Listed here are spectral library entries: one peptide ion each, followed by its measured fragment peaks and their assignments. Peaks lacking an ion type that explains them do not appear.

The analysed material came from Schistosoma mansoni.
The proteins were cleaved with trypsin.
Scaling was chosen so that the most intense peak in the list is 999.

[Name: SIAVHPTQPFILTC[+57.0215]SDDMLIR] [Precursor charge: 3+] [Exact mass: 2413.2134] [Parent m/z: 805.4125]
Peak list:
[173.128, 233] a2
[175.119, 162] y1
[201.123, 103] b2
[217.133, 219] internal PF-CO
[233.165, 67] internal FI-CO
[235.119, 30] internal HP
[245.128, 115] internal PF
[261.160, 50] internal FI
[272.161, 53] b3
[288.203, 78] y2
[308.172, 26] internal AVH
[309.156, 36] internal PTQ-H2O
[327.166, 35] internal PTQ
[358.213, 49] internal PFI
[401.286, 73] y3
[417.726, 27] b8++
[478.125, 20] internal C[+57.0215]SDD
[480.292, 90] a5
[508.288, 247] b5
[532.328, 360] y4
[571.289, 19] internal PTQPF
[647.354, 228] y5
[706.389, 29] b7
[762.381, 163] y6
[816.436, 180] b8-H2O
[834.446, 862] b8
[849.412, 607] y7
[896.448, 31] y15-H2O++
[931.497, 66] b9
[991.429, 19] y8-H2O
[992.416, 39] y8-NH3
[1009.444, 762] y8
[1050.573, 136] a10
[1078.568, 568] b10
[1110.490, 999] y9
[1163.654, 73] a11
[1191.649, 310] b11
[1205.565, 99] y10-H2O
[1223.576, 563] y10
[1304.729, 71] b12
[1318.646, 21] y11-H2O
[1336.657, 215] y11
Probability correct: 99%

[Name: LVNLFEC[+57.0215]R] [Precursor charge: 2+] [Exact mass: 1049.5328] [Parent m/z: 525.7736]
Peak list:
[84.045, 43] immonium E-H2O
[86.097, 999] immonium L/I
[87.056, 35] immonium N
[102.055, 29] immonium E
[112.087, 21] immonium R-NH3
[120.081, 200] immonium F
[175.119, 164] y1
[185.165, 168] a2
[200.139, 65] internal NL-CO
[213.160, 45] b2
[214.118, 12] internal VN
[228.134, 34] internal NL
[318.122, 26] y2-NH3
[327.203, 31] b3
[335.149, 58] y2
[464.190, 23] y3
[611.260, 69] y4
[724.339, 32] y5
[838.385, 95] y6
Probability correct: 99%

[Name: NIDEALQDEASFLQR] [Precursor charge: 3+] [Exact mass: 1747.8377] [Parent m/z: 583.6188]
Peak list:
[175.119, 469] y1
[200.139, 494] a2
[228.134, 213] b2
[286.151, 153] y2-NH3
[303.178, 102] y2
[316.114, 352] internal DEA
[416.263, 226] y3
[429.198, 108] internal IDEA
[543.243, 255] b5
[563.331, 274] y4
[650.361, 792] y5
[656.324, 79] b6
[721.399, 999] y6
[850.440, 125] y7
[965.466, 459] y8
Probability correct: 99%

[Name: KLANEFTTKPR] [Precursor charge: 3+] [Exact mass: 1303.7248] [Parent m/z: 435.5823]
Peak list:
[102.055, 243] immonium E
[120.081, 999] immonium F
[158.092, 125] y1-NH3
[175.119, 641] y1
[255.144, 134] y2-NH3
[272.171, 493] y2
[299.171, 39] internal LAN
[315.129, 76] internal ANE
[375.218, 38] y6++
[383.241, 27] y3-NH3
[400.268, 119] y3
[410.241, 99] b4-NH3
[430.737, 33] y7-H2O++
[501.314, 457] y4
[528.315, 25] a5
[539.280, 76] b5-NH3
[556.306, 87] b5
[584.349, 31] y5-H2O
[585.339, 47] y5-NH3
[602.361, 570] y5
[731.420, 39] y6-H2O
[749.426, 290] y6
[878.473, 93] y7
[992.523, 76] y8
[1063.558, 46] y9
Probability correct: 99%